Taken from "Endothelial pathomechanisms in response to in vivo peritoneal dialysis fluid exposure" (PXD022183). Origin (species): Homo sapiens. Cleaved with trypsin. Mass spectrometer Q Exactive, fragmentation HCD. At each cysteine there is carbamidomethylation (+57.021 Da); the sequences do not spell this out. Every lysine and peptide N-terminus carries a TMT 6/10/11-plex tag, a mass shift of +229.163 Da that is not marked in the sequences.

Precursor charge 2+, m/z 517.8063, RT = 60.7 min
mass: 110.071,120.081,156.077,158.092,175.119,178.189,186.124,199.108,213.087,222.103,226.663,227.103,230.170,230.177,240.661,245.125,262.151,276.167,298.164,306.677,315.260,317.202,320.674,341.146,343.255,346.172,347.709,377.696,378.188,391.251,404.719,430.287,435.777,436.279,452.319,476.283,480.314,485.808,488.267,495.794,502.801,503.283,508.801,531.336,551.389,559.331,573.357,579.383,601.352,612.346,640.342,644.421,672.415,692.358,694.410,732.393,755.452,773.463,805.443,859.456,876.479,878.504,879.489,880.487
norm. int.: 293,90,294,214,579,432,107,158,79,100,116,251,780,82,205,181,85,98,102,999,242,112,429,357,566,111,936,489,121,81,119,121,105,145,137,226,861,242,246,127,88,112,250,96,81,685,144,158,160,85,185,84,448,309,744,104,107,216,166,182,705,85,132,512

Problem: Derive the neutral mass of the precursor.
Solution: 1033.598 Da, from (m/z − 1.00728) × 2.

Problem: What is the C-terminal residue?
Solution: That is arginine (R).

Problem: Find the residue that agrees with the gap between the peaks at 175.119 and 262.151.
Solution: Gap 87.032: serine (S), residue mass 87.032.

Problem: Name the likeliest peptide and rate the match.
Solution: LSELTSR - confident

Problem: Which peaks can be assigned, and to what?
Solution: y1-NH3 (158.09) | y1 (175.12) | intact tag (230.17) | y2-NH3 (245.13) | y2 (262.15) | a1 (315.26) | b1 (343.26) | y3-NH3 (346.17) | b2 (430.29) | y4 (476.28) | prec-H2O++ (508.80) | a3 (531.34) | b3 (559.33) | a4 (644.42) | b4 (672.42) | y6 (692.36) | b5-H2O (755.45) | b5 (773.46)

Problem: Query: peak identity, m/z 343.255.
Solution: The m/z 343.255 peak is b1, meaning the first residue (L), charge 1+.

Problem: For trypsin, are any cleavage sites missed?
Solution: No site was missed.